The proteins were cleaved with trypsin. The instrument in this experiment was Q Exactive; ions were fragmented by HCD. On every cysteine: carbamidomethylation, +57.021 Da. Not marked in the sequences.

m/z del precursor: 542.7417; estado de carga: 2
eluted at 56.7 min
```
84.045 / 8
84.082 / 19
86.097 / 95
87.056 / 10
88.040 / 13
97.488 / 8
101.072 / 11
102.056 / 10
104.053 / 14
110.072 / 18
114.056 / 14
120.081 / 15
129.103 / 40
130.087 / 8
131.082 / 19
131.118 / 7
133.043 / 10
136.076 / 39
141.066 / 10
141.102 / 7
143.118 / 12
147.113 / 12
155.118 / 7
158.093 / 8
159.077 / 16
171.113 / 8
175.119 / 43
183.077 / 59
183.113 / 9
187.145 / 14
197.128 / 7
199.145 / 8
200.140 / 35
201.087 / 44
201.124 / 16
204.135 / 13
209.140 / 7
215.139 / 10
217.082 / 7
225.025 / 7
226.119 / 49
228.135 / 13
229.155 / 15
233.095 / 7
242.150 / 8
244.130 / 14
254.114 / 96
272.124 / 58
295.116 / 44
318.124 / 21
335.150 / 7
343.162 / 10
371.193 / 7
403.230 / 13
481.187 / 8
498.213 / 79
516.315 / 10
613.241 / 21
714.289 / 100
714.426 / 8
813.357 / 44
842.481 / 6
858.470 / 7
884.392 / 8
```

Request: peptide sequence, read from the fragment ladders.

Precursor m/z = 542.7417, charge = 2+, neutral mass = 1083.469 Da.

Take water plus a proton (19.018) as the start and read the y series from the C-terminus:
y1 175.119: +156.101 = R
y2 335.150: +160.031 = C(+57.02)
y3 498.213: +163.063 = Y
y4 613.241: +115.028 = D
y5 714.289: +101.048 = T
y6 813.357: +99.068 = V
y7 884.392: +71.035 = A
Taking the last y ion from MH+ leaves 200.08 = a gap that may be A + E (this step gives no order)

The b ions, taken from the N-terminus, build up from a proton (1.007):
b1 114.056: +113.049 = A with the terminal +42.01
b2 201.087: +87.031 = S
b3 272.124: +71.037 = A
b4 371.193: +99.069 = V

Match: [+42.0106]-ASAVTDYCR, calculated mass 1083.466 Da.

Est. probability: 99%
Fragment assignments:
ion	m/z
Imm-D	88.040
b_1	114.056
int. SA-28	131.082
Imm-C(cam)	133.043
Imm-Y	136.076
int. SA-18	141.066
int. AV-28	143.118
y_1-17	158.093
int. SA	159.077
int. AV	171.113
y_1	175.119
b_2-18	183.077
int. VT-18	183.113
b_2	201.087
int. VT	201.124
int. TD	217.082
a_3	244.130
b_3-18	254.114
b_3	272.124
y_2-17	318.124
y_2	335.150
b_4	371.193
y_3-17	481.187
y_3	498.213
y_4	613.241
y_5	714.289
y_6	813.357
y_7	884.392